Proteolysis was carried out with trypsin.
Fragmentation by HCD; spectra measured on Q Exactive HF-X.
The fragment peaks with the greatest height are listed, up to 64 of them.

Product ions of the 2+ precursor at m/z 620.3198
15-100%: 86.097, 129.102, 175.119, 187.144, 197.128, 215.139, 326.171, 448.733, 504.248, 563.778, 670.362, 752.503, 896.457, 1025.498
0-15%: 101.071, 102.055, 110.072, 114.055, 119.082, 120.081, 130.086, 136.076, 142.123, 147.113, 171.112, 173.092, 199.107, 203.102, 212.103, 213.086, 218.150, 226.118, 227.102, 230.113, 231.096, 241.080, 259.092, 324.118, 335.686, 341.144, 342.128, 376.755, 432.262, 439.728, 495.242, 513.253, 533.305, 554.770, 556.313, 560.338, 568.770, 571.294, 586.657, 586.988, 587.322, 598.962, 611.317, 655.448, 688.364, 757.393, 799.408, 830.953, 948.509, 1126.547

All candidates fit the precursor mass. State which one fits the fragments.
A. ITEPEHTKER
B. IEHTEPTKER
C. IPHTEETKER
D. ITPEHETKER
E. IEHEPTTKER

Answer: A, ITEPEHTKER. b and y ions that find a matching peak: 12 for A, 5 for B, 5 for C, 9 for D and 5 for E.

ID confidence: 99%
Annotation:
175.12	y1
533.31	y4
670.36	y5
335.69	y5^2
799.41	y6
896.46	y7
448.73	y7^2
1025.50	y8
513.25	y8^2
1126.55	y9
563.78	y9^2
215.14	b2
439.73	y7-18^2
504.25	y8-18^2
554.77	y9-18^2
197.13	b2-18
326.17	b3-18
187.14	a2
611.32	precursor-18^2
199.11	int(EP-28)
203.10	int(TE-28)
213.09	int(TE-18)
227.10	int(EP)
231.10	int(TE)
86.10	Imm-L/I
102.06	Imm-E
110.07	Imm-H